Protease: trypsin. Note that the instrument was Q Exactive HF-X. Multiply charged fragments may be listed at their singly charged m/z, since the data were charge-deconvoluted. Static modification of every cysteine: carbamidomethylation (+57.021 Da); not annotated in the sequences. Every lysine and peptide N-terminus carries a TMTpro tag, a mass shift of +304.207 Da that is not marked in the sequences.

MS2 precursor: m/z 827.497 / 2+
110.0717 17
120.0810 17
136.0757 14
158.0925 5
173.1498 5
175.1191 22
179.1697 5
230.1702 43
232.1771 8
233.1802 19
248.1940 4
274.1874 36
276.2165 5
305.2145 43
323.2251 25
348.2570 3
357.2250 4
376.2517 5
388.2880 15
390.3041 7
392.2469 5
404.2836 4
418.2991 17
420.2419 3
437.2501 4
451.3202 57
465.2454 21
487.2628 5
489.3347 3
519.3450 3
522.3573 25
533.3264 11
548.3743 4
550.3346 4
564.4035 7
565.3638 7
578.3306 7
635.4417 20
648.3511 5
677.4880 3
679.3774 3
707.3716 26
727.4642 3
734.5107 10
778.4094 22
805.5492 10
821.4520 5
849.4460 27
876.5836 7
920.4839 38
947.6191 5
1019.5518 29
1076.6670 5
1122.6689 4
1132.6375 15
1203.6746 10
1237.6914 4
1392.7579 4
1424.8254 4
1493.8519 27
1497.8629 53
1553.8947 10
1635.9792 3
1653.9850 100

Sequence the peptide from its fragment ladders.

The uncharged mass of the precursor at m/z 827.497 (2+) is 1652.979 Da.

y series, read from the C-terminus, beginning at water plus a proton (19.018):
y1 451.3202: +432.3024 = K(+304.21)
y2 522.3573: +71.0371 = A
y3 635.4417: +113.0844 = L/I
y4 734.5107: +99.0690 = V
y5 805.5492: +71.0385 = A
y6 876.5836: +71.0344 = A
y7 947.6191: +71.0355 = A
y8 1076.6670: +129.0479 = E
Intact peptide (MH+) less the final y ion: 577.32 = a gap (could be C(+57.02) + L/I, or S + W, after taking off the terminal +304.21, in either order)

b series | from N-terminus | start H+ (1.007):
b1 465.2454: +464.2381 = C(+57.02) with the terminal +304.21
b2 578.3306: +113.0852 = L/I
b3 707.3716: +129.0410 = E
b4 778.4094: +71.0378 = A
b5 849.4460: +71.0366 = A
b6 920.4839: +71.0379 = A
b7 1019.5518: +99.0679 = V
b8 1132.6375: +113.0857 = L/I
b9 1203.6746: +71.0371 = A
MH+ less water exceeds the last b ion by 432.30, corresponding to K(+304.21)

Matched peptide: CLEAAAVLAK. Calculated mass: 1652.978 Da. The steps do not tell L from I, so the letters chosen there are not shown by the ladders.

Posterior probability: 99%
Fragment matches: 451.3202 y1 | 522.3573 y2 | 635.4417 y3 | 734.5107 y4 | 805.5492 y5 | 876.5836 y6 | 947.6191 y7 | 1076.6670 y8 | 465.2454 b1 | 578.3306 b2 | 707.3716 b3 | 778.4094 b4 | 849.4460 b5 | 920.4839 b6 | 1019.5518 b7 | 1132.6375 b8 | 1203.6746 b9 | 437.2501 a1 | 550.3346 a2 | 679.3774 a3 | 821.4520 a5 | 1653.9850 precursor | 305.2145 cleaved tag